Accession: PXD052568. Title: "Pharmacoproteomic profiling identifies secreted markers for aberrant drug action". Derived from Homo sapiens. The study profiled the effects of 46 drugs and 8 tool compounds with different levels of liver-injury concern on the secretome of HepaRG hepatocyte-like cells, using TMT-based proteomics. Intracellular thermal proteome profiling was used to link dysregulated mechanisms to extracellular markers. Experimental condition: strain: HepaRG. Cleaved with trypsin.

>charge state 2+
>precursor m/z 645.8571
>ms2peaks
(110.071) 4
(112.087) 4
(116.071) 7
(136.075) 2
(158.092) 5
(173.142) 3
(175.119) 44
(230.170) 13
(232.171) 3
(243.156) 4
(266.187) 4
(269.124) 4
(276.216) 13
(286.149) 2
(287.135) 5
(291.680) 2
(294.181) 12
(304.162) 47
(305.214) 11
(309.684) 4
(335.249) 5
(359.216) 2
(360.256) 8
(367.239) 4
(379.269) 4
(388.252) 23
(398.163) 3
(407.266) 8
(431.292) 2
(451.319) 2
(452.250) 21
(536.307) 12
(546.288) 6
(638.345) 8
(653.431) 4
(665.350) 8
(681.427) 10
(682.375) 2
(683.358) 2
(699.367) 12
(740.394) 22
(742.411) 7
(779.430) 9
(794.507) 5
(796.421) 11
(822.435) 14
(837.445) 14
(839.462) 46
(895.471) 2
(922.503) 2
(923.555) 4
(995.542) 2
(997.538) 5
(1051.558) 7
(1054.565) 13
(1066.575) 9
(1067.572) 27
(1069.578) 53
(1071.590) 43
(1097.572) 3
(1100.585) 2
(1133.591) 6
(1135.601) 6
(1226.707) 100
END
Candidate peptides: {"[TMTpro]-M[Oxidation]PPVLEER": 0.98}
Mods: a TMTpro tag on the N-terminus and oxidation on M1
Calculated monoisotopic mass: 1289.6974 Da
Share of listed intensity explained: 36%
Bonds covered: 5 of 7
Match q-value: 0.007
From protein: Small ribosomal subunit protein mS22 (MRPS22, P82650)
Position in protein: 128-135
Annotated peaks: y1+ (175.119) | y2+ (304.162) | y4+ (546.288) | y6+ (742.411) | y7+ (839.462) | b1+ (452.250) | y1-NH3+ (158.092) | y2-H2O+ (286.149) | y2-NH3+ (287.135) | y7-NH3+ (822.435) | b4-CH4SO+ (681.427) | b5-CH4SO+ (794.507) | b6-CH4SO+ (923.555) | int PPV (294.181) | int PPVL (407.266) | int PPVLE (536.307) | int PPVLEE (665.350) | imm. R-NH3 (112.087) | intact tag (305.214)